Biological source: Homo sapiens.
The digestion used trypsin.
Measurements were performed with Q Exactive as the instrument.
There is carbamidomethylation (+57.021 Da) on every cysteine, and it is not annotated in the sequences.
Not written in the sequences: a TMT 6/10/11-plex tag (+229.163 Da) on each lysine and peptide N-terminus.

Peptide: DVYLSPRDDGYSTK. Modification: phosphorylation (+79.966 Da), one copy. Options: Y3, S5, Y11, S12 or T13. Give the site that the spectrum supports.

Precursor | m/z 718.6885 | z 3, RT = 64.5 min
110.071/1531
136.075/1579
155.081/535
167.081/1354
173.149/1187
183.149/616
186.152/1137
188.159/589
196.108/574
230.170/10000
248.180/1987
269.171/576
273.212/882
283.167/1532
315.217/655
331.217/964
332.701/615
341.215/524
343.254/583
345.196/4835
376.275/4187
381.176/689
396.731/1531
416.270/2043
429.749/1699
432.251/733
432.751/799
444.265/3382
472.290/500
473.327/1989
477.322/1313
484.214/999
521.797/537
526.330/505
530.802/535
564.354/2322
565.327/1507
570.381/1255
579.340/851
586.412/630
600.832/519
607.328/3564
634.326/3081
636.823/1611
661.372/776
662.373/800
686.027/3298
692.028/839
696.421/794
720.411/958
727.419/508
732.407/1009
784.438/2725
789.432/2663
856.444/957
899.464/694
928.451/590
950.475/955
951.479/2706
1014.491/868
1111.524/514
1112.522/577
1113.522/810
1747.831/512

DVYLS(ph)PRDDGYSTK, modified at S5. The fragment evidence, b3 at 607.328 and b4 at 720.411, agrees with S5 but not with Y3. When tested against y9 2+ at 634.326, y5 at 784.438 and y7 at 1014.491, the placement at S5 holds and the placement at Y11 does not. The evidence from y3 at 564.354, y9 2+ at 634.326 and y5 at 784.438 fits S5 and not S12.

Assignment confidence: firm
Peak labels: 376.28: y1 | 477.32: y2 | 564.35: y3 | 727.42: y4 | 784.44: y5 | 899.46: y6 | 1014.49: y7 | 634.33: y9 2+ | 345.20: b1 | 444.27: b2 | 607.33: b3 | 720.41: b4 | 856.44: y13-H3PO4 2+ | 789.43: b5-H3PO4 | 521.80: b7-H3PO4 2+ | 636.82: b9-H3PO4 2+ | 416.27: a2 | 686.03: precursor-H3PO4 3+ | 484.21: internal PRDD | 136.08: imm(Y) | 230.17: cleaved tag